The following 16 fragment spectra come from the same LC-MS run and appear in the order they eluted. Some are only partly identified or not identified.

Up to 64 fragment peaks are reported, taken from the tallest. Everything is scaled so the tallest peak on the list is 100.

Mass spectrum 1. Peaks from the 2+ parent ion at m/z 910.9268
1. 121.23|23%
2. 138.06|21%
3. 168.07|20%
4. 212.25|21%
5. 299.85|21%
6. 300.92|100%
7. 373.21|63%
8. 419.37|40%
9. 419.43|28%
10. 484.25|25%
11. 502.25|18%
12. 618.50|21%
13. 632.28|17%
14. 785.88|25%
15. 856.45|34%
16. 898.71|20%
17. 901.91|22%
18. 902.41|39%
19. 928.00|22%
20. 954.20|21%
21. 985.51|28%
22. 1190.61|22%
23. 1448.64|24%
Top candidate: YSAEQQEEPEKEPEK (weak)
Ions assigned:
ion	m/z
y3	373.21
y4	502.25
y7	856.45
b12	1448.64
precursor-H2O++	901.91
precursor-NH3++	902.41

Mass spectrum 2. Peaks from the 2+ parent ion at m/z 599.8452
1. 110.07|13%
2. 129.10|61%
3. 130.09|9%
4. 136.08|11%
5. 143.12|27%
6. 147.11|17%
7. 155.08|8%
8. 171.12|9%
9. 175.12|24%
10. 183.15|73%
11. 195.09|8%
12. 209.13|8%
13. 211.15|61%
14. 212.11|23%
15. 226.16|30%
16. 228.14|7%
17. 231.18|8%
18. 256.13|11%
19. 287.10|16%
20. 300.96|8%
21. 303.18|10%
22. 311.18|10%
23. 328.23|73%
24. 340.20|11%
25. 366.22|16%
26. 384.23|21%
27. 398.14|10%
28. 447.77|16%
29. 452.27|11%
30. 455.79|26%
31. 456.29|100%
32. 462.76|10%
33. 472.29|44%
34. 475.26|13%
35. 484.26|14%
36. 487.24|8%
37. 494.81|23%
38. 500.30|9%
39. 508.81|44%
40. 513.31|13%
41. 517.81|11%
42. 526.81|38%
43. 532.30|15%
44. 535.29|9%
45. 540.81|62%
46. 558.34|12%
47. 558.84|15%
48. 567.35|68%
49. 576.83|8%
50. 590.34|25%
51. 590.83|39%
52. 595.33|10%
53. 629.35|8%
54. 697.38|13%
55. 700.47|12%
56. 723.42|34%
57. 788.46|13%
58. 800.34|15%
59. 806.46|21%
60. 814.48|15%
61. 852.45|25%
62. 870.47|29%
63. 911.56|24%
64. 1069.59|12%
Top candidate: KPGTPNKM[Oxidation]PIV isolated at M+1 (very strong)
Ions assigned:
ion	m/z
y2	231.18
y3	328.23
y4	475.26
y10	1069.59
y10++	535.29
b2	226.16
b4	384.23
b6	595.33
b7	723.42
b8	870.47
b9++	484.26
b10++	540.81
b2-NH3	209.13
b4-H2O	366.22
b8-CH4SO	806.46
b8-H2O	852.45
precursor-H2O++	590.34
precursor-NH3++	590.83
internal-PGT	256.13
internal-PNK	340.20
internal-PNKM[Oxidation]	487.24
internal-PNKM[Oxidation]PI	697.38

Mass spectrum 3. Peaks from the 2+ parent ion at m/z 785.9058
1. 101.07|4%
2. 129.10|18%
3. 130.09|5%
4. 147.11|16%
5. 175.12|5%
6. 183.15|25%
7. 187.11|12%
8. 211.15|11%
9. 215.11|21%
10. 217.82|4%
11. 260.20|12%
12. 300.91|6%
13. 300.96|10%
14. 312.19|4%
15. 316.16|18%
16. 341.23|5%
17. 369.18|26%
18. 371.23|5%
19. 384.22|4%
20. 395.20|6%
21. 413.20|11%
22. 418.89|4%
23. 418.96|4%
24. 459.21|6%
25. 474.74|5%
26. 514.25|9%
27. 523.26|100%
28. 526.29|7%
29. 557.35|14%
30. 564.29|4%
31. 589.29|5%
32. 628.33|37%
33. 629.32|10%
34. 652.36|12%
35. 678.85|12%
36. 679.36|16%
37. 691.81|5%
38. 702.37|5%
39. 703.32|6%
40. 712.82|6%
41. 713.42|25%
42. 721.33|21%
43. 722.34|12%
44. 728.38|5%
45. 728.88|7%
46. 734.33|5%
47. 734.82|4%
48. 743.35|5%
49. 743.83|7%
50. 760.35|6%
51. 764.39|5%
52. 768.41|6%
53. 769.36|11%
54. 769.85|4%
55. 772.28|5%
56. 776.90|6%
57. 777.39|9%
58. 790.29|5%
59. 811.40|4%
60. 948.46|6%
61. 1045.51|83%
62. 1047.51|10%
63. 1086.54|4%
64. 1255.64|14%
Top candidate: DVTPIPHN[Ammonia-loss]GC[Carbamidomethyl]RPPK (moderate)
Ions assigned:
ion	m/z
y1	147.11
y3	341.23
y7	811.40
y8	948.46
y8++	474.74
y9	1045.51
y9++	523.26
y11	1255.64
y11++	628.33
y12++	678.85
y13++	728.38
b2	215.11
b3	316.16
b4	413.20
b5	526.29
y1-H2O	129.10
y1-NH3	130.09
b4-H2O	395.20
a2	187.11
precursor-H2O++	776.90
precursor-NH3++	777.39
internal-PI-CO	183.15
internal-PI	211.15
y13++ iso1	728.88

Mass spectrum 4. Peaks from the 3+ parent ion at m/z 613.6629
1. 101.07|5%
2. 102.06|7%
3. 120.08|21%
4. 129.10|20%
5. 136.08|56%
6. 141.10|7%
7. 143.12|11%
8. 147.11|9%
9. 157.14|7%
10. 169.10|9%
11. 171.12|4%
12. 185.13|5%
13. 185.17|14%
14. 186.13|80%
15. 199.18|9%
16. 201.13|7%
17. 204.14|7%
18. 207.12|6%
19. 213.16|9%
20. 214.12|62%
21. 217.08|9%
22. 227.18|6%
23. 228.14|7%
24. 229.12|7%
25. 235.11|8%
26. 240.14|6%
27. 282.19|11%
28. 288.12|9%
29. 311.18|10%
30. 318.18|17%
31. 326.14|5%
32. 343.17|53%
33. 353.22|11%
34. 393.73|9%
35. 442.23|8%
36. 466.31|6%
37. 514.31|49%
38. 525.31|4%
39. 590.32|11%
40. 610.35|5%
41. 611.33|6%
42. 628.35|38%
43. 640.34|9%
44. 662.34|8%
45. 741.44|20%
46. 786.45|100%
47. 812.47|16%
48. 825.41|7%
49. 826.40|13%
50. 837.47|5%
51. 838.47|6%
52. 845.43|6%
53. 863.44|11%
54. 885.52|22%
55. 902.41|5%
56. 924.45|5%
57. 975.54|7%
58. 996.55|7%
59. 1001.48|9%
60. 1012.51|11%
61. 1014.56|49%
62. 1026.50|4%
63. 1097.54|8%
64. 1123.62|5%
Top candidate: EKTGAFTGAYAINPVNGK isolated at M+1 (strong)
Ions assigned:
ion	m/z
y1	147.11
y2	204.14
y3	318.18
y5	514.31
y6	628.35
y7	741.44
y8	812.47
y9	975.54
b9	863.44
b10	1026.50
b11	1097.54
y1-H2O	129.10
y2-H2O	186.13
y6-NH3	611.33
b2-H2O	240.14
b9-H2O	845.43
a1	102.06
internal-NPV	311.18
immonium F	120.08
immonium Y	136.08

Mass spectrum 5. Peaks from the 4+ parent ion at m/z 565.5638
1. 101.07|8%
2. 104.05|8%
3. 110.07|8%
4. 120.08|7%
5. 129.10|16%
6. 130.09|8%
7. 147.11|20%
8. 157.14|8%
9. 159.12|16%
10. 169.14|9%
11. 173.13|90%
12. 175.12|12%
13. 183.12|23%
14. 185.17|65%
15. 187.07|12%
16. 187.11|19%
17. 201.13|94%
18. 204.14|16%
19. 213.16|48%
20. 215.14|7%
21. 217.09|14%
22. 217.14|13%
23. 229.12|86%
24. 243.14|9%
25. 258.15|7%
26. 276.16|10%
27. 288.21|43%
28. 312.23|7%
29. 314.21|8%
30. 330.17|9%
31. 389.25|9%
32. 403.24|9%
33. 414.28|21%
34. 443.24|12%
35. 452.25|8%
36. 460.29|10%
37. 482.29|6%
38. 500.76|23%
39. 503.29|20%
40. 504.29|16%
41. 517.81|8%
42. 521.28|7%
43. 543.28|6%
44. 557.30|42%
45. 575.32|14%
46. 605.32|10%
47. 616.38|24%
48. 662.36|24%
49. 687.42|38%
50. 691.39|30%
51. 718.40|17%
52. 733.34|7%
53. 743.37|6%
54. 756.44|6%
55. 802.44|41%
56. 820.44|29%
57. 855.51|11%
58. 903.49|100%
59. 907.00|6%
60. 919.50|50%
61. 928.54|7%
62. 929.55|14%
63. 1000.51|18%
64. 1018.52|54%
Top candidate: TVIMN[Deamidated]GRKPLQGAEVSATDLR isolated at M+2 (strong)
Ions assigned:
ion	m/z
y1	175.12
y2	288.21
y3	403.24
y4	504.29
y5	575.32
y6	662.36
y17++	907.00
b2	201.13
b3	314.21
y10-H2O++	500.76
b2-H2O	183.12
a2	173.13
internal-VSA	258.15
internal-TDL	330.17
immonium Q	101.07
immonium M	104.05

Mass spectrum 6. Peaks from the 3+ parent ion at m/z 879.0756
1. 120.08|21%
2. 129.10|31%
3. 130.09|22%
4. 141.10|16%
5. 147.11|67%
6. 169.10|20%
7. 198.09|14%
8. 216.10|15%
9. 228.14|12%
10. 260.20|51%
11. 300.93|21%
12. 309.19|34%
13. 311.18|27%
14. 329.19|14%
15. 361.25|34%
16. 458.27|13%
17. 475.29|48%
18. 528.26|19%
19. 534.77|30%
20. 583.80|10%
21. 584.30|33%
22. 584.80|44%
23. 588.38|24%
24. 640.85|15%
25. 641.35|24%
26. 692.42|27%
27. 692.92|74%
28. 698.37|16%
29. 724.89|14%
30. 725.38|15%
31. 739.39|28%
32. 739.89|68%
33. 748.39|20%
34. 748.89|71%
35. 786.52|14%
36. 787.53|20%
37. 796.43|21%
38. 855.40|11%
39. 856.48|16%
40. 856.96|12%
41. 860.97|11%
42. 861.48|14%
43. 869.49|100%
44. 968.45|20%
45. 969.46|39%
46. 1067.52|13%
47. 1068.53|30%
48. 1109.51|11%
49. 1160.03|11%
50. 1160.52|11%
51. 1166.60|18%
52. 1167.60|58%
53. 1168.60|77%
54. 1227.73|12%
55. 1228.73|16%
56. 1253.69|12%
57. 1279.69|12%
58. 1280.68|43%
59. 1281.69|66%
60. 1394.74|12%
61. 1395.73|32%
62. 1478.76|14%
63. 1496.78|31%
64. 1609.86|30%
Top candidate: unidentified

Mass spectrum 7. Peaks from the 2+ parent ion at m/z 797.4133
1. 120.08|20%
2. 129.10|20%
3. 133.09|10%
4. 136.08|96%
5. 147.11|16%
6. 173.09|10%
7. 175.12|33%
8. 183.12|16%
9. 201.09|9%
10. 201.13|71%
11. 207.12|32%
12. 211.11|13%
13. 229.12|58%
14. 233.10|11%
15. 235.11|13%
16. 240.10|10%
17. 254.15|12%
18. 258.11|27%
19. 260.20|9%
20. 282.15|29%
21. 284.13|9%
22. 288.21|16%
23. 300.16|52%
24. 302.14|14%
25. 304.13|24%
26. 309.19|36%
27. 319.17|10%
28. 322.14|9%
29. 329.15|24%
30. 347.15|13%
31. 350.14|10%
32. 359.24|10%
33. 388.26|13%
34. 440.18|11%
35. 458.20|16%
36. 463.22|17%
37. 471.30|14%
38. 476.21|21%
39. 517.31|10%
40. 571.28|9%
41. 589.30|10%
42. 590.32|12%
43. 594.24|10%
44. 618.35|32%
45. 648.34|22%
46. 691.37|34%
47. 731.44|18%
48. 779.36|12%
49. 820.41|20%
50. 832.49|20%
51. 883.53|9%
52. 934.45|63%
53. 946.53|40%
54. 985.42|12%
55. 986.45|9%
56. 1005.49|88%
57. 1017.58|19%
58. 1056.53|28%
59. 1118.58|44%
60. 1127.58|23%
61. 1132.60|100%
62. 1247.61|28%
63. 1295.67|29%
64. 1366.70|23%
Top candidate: EVAYNANTLTEQLK (strong)
Ions assigned:
ion	m/z
y1	147.11
y2	260.20
y3	388.26
y5	618.35
y6	731.44
y7	832.49
y8	946.53
y9	1017.58
b2	229.12
b3	300.16
b4	463.22
y1-H2O	129.10
b2-H2O	211.11
b3-H2O	282.15
a2	201.13
immonium Y	136.08

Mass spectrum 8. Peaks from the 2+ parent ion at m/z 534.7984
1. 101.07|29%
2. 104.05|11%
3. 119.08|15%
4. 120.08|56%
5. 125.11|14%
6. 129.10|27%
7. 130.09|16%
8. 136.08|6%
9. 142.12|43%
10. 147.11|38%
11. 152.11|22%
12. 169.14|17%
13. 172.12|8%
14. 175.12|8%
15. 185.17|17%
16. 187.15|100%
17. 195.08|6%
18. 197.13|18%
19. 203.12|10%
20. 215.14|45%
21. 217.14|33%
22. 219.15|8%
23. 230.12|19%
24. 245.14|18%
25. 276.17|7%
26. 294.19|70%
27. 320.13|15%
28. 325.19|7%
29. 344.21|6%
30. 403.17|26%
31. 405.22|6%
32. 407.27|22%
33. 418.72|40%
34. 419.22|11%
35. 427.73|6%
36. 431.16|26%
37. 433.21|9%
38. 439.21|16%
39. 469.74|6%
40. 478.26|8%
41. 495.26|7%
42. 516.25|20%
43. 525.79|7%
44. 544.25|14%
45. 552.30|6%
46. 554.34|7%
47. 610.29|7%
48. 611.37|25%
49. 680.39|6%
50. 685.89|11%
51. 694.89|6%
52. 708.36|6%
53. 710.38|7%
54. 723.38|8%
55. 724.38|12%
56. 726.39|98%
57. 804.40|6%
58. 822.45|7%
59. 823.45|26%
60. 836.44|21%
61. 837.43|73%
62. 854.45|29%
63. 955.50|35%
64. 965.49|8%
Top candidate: LTQN[Deamidated]GFIFK (very strong)
Ions assigned:
ion	m/z
y1	147.11
y2	294.19
y3	407.27
y4	554.34
y6	726.39
y7	854.45
y7++	427.73
y8	955.50
y8++	478.26
b2	215.14
y1-H2O	129.10
y1-NH3	130.09
y2-H2O	276.17
y7-NH3	837.43
y7-NH3++	419.22
y8-NH3++	469.74
b2-H2O	197.13
b3-H2O	325.19
a2	187.15
precursor-H2O++	525.79
internal-TQ	230.12
internal-N[Deamidated]GF	320.13
internal-N[Deamidated]GFI	433.21
immonium Q	101.07
immonium F	120.08

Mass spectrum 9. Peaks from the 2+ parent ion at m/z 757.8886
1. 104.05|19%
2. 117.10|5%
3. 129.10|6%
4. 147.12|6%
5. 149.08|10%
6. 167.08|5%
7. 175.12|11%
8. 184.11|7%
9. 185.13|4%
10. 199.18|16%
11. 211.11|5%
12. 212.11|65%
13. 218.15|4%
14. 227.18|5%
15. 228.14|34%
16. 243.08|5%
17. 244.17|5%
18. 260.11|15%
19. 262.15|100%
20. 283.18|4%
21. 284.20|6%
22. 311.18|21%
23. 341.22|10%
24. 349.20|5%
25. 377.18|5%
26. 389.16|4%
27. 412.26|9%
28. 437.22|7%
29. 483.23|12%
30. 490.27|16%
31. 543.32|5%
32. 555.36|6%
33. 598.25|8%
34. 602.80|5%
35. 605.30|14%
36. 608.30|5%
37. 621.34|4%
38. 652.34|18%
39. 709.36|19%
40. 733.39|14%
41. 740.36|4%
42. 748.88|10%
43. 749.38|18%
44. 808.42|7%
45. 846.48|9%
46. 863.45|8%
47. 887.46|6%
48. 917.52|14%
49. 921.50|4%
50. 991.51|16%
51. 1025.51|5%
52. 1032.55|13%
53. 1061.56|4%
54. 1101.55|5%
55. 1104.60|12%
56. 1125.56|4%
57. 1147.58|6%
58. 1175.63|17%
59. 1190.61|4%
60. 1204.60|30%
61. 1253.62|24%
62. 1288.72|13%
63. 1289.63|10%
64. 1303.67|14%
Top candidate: PNVGDDALKDLDSR (very strong)
Ions assigned:
ion	m/z
y1	175.12
y2	262.15
y3	377.18
y4	490.27
y5	605.30
y6	733.39
y7	846.48
y8	917.52
y9	1032.55
y10	1147.58
y11	1204.60
y11++	602.80
y12	1303.67
y12++	652.34
y13++	709.36
b2	212.11
b3	311.18
b5	483.23
b6	598.25
b10	1025.51
b12	1253.62
a2	184.11
a3	283.18
precursor-H2O++	748.88
precursor-NH3++	749.38
internal-AL	185.13

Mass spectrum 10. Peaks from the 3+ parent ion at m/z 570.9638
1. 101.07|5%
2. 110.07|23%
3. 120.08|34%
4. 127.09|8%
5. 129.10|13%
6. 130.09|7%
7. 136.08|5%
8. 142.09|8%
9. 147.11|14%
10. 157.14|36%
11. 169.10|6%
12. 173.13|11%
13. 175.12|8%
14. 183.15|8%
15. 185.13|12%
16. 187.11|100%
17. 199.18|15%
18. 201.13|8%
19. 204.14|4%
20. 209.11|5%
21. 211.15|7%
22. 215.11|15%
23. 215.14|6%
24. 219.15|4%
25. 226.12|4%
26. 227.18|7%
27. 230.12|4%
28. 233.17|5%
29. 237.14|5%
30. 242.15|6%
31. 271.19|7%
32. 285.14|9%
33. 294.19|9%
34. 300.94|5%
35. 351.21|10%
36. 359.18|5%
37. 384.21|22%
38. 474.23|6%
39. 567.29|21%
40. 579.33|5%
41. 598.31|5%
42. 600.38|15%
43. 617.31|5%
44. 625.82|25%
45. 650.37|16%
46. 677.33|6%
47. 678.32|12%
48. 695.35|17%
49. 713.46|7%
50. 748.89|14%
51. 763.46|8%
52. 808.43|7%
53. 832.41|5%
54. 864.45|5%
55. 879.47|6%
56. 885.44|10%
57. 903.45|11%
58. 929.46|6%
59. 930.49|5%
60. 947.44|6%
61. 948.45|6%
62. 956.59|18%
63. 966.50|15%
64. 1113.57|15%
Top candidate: DVFVHFSAIQSEGFK (very strong)
Ions assigned:
ion	m/z
y1	147.11
y2	294.19
y3	351.21
y5	567.29
y6	695.35
y7	808.43
y8	879.47
y9	966.50
y10	1113.57
y11++	625.82
y13++	748.89
b2	215.11
b5	598.31
b7	832.41
b8	903.45
y1-H2O	129.10
y1-NH3	130.09
y6-H2O	677.33
y6-NH3	678.32
y11-NH3++	617.31
b8-H2O	885.44
a2	187.11
internal-AI-CO	157.14
internal-AI	185.13
internal-VH	237.14
internal-IQ	242.15
internal-HF	285.14
internal-FVH	384.21
immonium Q	101.07
immonium H	110.07
immonium F	120.08

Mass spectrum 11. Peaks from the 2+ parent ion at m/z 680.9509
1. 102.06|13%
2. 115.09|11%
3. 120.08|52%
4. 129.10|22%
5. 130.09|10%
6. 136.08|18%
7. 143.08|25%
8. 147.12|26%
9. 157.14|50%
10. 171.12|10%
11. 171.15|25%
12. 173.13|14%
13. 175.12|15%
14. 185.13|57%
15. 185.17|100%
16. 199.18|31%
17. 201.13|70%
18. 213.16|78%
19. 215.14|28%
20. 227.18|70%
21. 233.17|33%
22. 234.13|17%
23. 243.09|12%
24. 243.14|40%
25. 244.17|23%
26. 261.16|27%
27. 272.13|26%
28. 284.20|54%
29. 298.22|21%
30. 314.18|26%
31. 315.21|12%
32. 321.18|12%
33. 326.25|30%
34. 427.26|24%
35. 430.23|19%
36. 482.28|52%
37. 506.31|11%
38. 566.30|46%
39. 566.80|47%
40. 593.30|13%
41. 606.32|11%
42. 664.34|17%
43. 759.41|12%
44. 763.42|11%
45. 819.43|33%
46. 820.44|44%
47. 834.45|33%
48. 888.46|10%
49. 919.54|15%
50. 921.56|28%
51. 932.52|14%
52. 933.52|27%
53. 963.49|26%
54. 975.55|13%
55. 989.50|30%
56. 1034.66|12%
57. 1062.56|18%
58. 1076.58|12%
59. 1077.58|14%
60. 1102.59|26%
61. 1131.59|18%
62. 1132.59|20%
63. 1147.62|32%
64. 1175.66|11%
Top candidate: LLVLGGIVIPHTK isolated at M+1 (moderate)
Ions assigned:
ion	m/z
y1	147.12
y4	482.28
y9	921.56
b2	227.18
b3	326.25
y1-H2O	129.10
y1-NH3	130.09
a2	199.18

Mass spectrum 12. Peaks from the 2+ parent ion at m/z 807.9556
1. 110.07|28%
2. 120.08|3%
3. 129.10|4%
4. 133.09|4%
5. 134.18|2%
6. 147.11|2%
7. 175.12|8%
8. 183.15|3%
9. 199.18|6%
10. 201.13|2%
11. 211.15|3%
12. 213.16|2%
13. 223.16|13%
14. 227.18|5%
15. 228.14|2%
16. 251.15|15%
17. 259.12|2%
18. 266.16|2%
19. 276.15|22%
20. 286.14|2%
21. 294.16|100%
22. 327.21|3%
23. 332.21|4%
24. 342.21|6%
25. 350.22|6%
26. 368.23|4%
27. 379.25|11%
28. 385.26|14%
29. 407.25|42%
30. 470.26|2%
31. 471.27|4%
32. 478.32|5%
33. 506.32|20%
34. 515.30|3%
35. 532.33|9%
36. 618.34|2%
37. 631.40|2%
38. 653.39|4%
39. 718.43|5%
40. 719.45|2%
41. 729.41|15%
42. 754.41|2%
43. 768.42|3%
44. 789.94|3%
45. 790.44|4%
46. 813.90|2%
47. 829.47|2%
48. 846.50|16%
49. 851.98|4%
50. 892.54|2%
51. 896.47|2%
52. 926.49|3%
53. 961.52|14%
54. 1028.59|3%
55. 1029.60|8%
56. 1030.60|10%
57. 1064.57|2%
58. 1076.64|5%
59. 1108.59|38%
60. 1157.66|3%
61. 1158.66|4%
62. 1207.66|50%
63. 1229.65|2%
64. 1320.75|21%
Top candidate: GVHIVFDQSVFPLR isolated at M+1 (very strong)
Ions assigned:
ion	m/z
y1	175.12
y3	385.26
y4	532.33
y5	631.40
y6	718.43
y7	846.50
y8	961.52
y9	1108.59
y10	1207.66
y11	1320.75
y12++	729.41
b3	294.16
b4	407.25
b5	506.32
b6	653.39
b7	768.42
b8	896.47
b11	1229.65
y3-NH3	368.23
y4-NH3	515.30
y7-NH3	829.47
b3-H2O	276.15
b10-H2O	1064.57
a2	129.10
a3	266.16
a4	379.25
a5	478.32
internal-PL-CO	183.15
internal-PL	211.15
internal-IV	213.16
internal-HI-CO	223.16
internal-HI	251.15
internal-VHI	350.22
immonium H	110.07
immonium F	120.08

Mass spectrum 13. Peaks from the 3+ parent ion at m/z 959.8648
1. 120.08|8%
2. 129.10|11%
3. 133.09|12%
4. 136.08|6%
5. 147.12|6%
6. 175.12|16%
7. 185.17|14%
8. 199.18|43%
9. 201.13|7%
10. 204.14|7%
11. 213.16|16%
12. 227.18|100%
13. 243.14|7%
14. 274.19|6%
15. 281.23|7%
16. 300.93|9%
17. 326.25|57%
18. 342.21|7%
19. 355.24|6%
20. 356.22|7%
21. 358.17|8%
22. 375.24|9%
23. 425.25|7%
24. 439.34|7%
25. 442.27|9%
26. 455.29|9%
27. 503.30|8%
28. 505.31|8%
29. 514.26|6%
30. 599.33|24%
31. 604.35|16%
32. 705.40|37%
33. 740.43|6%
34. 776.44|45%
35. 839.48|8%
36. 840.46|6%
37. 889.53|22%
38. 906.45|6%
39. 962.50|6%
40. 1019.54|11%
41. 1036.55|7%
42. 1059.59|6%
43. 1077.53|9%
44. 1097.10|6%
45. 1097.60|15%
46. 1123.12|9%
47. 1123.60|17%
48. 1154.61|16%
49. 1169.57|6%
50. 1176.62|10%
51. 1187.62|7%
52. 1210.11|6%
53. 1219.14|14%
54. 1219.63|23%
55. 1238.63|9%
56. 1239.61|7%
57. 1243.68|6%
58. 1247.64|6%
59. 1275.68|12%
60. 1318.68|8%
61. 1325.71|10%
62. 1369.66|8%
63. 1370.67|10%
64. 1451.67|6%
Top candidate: LLVLEN[Deamidated]GVIIKDESLDSM[Oxidation]LATTQTVR isolated at M+2 (strong)
Ions assigned:
ion	m/z
y1	175.12
y2	274.19
y3	375.24
y4	503.30
y5	604.35
y6	705.40
y7	776.44
y8	889.53
y9	1036.55
y10	1123.60
y11	1238.63
y17++	962.50
y20++	1097.10
y21++	1154.61
y22++	1219.14
y23++	1275.68
b2	227.18
b3	326.25
b4	439.34
b7	740.43
y9-NH3	1019.54
y19-H2O++	1059.59
y22-H2O++	1210.11
y23-CH4SO++	1243.68
a2	199.18
internal-LV-CO	185.17
internal-SL	201.13
internal-LV	213.16
internal-LE	243.14
internal-VLE	342.21
internal-LEN[Deamidated]	358.17
internal-LVLE	455.29
y20++ iso1	1097.60
y22++ iso1	1219.63

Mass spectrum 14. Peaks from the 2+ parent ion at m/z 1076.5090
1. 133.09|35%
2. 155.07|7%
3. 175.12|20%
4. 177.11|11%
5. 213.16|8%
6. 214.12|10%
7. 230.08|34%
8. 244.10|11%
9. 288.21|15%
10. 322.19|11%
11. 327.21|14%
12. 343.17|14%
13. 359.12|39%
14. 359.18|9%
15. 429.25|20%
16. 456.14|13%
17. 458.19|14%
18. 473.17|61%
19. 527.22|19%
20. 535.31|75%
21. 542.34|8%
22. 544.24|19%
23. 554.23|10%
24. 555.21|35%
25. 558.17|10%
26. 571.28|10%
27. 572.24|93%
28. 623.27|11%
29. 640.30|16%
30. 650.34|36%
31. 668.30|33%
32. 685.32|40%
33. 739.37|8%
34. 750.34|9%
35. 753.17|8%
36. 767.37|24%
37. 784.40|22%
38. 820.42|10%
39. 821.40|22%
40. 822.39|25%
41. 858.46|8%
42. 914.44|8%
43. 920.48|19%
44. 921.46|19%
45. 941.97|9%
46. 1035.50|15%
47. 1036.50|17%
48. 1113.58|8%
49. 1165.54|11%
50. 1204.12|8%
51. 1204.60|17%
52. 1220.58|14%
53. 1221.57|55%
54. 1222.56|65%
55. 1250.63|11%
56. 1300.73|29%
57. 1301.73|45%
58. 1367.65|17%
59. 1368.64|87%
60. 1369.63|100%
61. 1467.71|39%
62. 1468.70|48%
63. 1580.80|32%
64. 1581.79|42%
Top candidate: NDENVLVFGEDVGNN[Deamidated]GGVFR (strong)
Ions assigned:
ion	m/z
y1	175.12
y2	322.19
y5	535.31
y6	650.34
y8	821.40
y9	920.48
y10	1035.50
y12	1221.57
y13	1368.64
y14	1467.71
y15	1580.80
b2	230.08
b3	359.12
b4	473.17
b5	572.24
b6	685.32
b7	784.40
b4-NH3	456.14
b5-H2O	554.23
b5-NH3	555.21
b6-NH3	668.30
b7-NH3	767.37
b8-NH3	914.44
a5	544.24
internal-VL	213.16
internal-NV	214.12
internal-EN	244.10
internal-NVL	327.21
internal-ENV	343.17
internal-DENV	458.19

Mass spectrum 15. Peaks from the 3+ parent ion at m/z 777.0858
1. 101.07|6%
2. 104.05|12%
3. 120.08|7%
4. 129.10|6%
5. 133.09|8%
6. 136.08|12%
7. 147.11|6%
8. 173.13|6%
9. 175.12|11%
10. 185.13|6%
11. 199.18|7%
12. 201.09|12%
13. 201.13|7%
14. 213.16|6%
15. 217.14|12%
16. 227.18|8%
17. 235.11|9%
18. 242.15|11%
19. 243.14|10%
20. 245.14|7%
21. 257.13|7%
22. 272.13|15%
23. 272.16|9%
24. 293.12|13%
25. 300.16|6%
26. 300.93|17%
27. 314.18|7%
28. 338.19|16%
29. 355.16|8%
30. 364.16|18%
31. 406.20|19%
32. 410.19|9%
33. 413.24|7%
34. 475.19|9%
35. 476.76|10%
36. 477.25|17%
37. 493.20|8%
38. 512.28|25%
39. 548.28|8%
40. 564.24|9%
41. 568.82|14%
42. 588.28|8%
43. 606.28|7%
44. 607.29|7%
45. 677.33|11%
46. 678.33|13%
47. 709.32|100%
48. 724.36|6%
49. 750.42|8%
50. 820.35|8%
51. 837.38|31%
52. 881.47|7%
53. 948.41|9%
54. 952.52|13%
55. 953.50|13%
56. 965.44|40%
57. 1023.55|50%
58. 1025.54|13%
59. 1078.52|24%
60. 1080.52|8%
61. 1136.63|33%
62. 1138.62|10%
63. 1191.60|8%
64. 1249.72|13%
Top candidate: SLHIGELMAALLLQQPNC[Carbamidomethyl]YR isolated at M+2 (very strong)
Ions assigned:
ion	m/z
y1	175.12
y5	709.32
y5++	355.16
y6	837.38
y7	965.44
y8	1078.52
y9	1191.60
b2	201.13
b3	338.19
b7	750.42
b8	881.47
b9++	476.76
b10	1023.55
b10++	512.28
b11	1136.63
b11++	568.82
b12	1249.72
y6-NH3	820.35
y7-NH3	948.41
a2	173.13
internal-AL	185.13
internal-LL-CO	199.18
internal-LM-CO	217.14
internal-LL	227.18
internal-LQ	242.15
internal-EL	243.14
internal-LM	245.14
internal-QQ	257.13
internal-IGE	300.16
internal-IGEL	413.24
immonium Q	101.07
immonium M	104.05
immonium Y	136.08

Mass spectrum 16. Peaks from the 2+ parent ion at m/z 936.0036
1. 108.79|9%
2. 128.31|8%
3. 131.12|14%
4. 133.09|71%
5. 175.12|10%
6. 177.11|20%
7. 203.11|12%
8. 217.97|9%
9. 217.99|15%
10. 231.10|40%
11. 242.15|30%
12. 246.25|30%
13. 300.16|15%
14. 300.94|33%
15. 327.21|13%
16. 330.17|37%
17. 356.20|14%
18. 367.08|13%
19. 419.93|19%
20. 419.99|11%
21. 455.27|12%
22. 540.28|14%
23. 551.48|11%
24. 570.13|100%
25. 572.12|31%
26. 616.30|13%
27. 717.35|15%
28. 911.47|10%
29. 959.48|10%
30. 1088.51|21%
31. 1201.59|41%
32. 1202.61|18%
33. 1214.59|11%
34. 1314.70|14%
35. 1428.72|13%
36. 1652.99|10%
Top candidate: TEVLNILEELTGSD[Dehydrated]EVK (weak); alternatively TEVLNILEELTGS[Dehydrated]DEVK (very weak); alternatively TEVLNILEELTGSDE[Dehydrated]VK (very weak)
The site of the modification is ambiguous.
Ions assigned (top candidate):
ion	m/z
y6	616.30
y7	717.35
y9	959.48
y10	1088.51
y11	1201.59
y12	1314.70
y13	1428.72
b2	231.10
b3	330.17
b5-NH3	540.28
a2	203.11
internal-VLN	327.21

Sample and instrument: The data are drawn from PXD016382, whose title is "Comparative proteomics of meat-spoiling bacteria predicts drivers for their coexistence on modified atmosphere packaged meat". The sample was digested using trypsin. For these measurements the instrument was Q Exactive HF-X and fragmentation was done by HCD.